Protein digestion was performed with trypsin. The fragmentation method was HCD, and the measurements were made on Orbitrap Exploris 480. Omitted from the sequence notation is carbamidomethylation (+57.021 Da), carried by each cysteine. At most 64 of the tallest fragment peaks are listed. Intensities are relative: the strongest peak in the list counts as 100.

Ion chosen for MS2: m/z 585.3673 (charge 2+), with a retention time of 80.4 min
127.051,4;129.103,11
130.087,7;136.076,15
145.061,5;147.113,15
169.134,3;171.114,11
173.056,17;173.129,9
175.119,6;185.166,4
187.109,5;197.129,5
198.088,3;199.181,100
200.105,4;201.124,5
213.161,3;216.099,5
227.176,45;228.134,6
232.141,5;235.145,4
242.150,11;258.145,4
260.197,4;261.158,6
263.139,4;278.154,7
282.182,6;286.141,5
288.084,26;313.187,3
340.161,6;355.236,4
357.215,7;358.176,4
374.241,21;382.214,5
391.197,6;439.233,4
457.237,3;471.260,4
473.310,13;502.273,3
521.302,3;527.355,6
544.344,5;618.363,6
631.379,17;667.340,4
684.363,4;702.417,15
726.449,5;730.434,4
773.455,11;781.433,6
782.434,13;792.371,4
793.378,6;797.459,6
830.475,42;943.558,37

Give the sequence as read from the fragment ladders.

Taking the precursor at m/z 585.3673 with its charge of 2+, we get a neutral mass of 1168.720 Da.

y series, read from the C-terminus, starting from water plus a proton (19.018):
y1 147.113: +128.095 = K
y2 260.197: +113.084 = L/I
y3 374.241: +114.044 = N
y4 473.310: +99.069 = V
y5 544.344: +71.034 = A
y6 631.379: +87.035 = S
y7 702.417: +71.038 = A
y8 773.455: +71.038 = A
y9 830.475: +57.020 = G
y10 943.558: +113.083 = L/I
What remains between the final y ion and the whole peptide (MH+)? 226.17 = perhaps L/I + L/I

Together the steps give {226.17}LGAASAVNLK, with each open stretch written as its mass. Read L as L or I.

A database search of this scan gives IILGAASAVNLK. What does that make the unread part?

226.17 = II (calculated 226.168)
The whole peptide comes to 1168.718 Da, against 1168.720 measured.

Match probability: 99%
Peaks accounted for:
199.18,a2
227.18,b2
830.48,y9
943.56,y10
374.24,y3
631.38,y6
147.11,y1
702.42,y7
473.31,y4
129.10,y1-H2O
242.15,internal-LGA
773.46,y8
171.11,internal-LG
130.09,y1-NH3
357.22,y3-NH3
228.13,internal-NL
544.34,y5
260.20,y2
355.24,internal-ILGA
258.15,internal-SAV
200.11,internal-GAA
313.19,internal-LGAA